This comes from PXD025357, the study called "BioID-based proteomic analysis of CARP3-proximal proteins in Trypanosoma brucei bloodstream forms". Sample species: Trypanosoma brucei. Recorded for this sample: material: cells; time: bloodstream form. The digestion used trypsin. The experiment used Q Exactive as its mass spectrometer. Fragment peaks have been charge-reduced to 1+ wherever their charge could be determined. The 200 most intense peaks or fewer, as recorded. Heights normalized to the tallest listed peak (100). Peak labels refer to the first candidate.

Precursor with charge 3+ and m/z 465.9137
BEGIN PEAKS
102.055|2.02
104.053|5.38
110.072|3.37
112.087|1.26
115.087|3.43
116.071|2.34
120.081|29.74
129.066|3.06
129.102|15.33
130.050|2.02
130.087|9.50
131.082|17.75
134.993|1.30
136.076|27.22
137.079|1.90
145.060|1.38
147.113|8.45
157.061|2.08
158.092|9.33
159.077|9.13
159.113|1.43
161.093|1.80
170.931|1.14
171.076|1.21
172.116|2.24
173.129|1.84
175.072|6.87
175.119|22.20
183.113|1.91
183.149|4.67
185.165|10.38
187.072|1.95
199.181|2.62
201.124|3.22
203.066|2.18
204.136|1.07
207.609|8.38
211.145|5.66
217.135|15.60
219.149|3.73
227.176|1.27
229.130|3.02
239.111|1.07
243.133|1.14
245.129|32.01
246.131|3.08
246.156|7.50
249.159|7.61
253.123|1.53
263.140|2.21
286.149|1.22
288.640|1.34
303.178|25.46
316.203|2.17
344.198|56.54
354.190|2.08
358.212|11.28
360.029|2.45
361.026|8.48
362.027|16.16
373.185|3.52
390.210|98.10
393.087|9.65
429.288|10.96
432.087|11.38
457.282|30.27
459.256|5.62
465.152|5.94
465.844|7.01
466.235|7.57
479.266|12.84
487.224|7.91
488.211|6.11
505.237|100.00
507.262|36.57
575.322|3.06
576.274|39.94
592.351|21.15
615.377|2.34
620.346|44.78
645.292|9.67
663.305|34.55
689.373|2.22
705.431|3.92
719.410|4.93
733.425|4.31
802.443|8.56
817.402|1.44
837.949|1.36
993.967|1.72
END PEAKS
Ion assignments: 175.119 is y(1) +R, 246.156 is y(2) +A, 303.178 is y(3) +G, 390.210 is y(4) +S, 505.237 is y(5) +N(+0.98), 253.123 is y(5)++, 576.274 is y(6) +A, 288.640 is y(6)++, 663.305 is y(7) +S, 211.145 is b(2) +IP, 358.212 is b(3) +F, 457.282 is b(4) +V, 620.346 is b(5) +Y, 733.425 is b(6) +I, 158.092 is y(1)-NH3, 229.130 is y(2)-NH3, 286.149 is y(3)-NH3, 373.185 is y(4)-NH3, 487.224 is y(5)-H2O, 488.211 is y(5)-NH3, 645.292 is y(7)-H2O, 802.443 is b(7)-H2O, 183.149 is a(2), 429.288 is a(4), 592.351 is a(5), 705.431 is a(6), 129.066 is int. GA, 131.082 is int. SA-CO, 145.060 is int. SG, 159.077 is int. SA, 173.129 is int. IS-CO, 175.072 is int. N(+0.98)S-CO, 183.113 is int. IS-H2O, 187.072 is int. AN(+0.98), 201.124 is int. IS, 203.066 is int. N(+0.98)S, 217.135 is int. PF-CO, 245.129 is int. PF, 263.140 is int. VY, 344.198 is int. PFV, 507.262 is int. PFVY, 112.087 is Imm-R-NH3, 120.081 is Imm-F, 136.076 is Imm-Y, 137.079 is Imm-Y isotope, 246.131 is int. PF isotope
Best match: IPFVYISAN(+0.98)SGAR, probability 99%
Elemental formula: C64H98N16O19; Matched intensity: 79%; Bonds covered: 11 of 12; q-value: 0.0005; Protein: Acetyl-CoA carboxylase, putative (Tb08.10K10.720, Q57YR7); Protein positions: 1559-1571; Protein's organism: Trypanosoma brucei